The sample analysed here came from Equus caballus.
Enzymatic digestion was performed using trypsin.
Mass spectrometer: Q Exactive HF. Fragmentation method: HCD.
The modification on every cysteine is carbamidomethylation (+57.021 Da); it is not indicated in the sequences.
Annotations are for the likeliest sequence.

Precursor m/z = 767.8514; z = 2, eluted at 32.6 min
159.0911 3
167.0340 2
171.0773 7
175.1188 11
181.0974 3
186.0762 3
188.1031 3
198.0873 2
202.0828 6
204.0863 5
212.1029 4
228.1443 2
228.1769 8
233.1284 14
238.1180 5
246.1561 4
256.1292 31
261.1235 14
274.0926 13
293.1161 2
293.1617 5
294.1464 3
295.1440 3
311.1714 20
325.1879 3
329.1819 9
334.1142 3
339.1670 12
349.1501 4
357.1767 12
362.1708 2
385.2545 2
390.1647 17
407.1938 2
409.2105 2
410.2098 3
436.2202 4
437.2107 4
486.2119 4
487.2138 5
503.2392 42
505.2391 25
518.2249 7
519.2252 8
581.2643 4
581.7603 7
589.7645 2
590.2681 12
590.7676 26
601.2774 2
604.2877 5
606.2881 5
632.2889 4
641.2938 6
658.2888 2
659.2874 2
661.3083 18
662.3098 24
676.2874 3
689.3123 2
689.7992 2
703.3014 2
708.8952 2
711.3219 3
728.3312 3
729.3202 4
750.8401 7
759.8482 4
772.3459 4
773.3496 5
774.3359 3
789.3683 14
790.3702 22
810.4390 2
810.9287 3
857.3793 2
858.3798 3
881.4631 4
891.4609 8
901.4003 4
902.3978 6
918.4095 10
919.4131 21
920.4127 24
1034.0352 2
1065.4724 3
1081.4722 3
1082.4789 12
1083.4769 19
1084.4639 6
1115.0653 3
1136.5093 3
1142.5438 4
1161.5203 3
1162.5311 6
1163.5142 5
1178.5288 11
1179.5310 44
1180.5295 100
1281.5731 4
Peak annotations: {"y1 +R": 175.12, "y2 +A": 246.16, "y4 +PC": 503.24, "y5 +T": 604.29, "y6 +G": 661.31, "y7 +Q": 789.37, "y8 +E": 918.41, "y9 +Y": 1081.47, "y10 +P": 1178.53, "y10++": 589.76, "b2 +(fo)-IN": 256.13, "b3 +T": 357.18, "y2-H2O": 228.14, "y4-NH3": 486.21, "y7-NH3": 772.35, "b2-H2O": 238.12, "b3-H2O": 339.17, "b4-H2O": 436.22, "b6-H2O": 728.33, "a3": 329.18, "internal TPY": 362.17, "internal PYE": 390.16, "internal PYEQ": 518.22}
Best hit: (fo)-INTPYEQGTPCAR (confidence 85%)
PTMs: formylation on the N-terminus; Error: +0.0 ppm; Observed mass: 1533.688 Da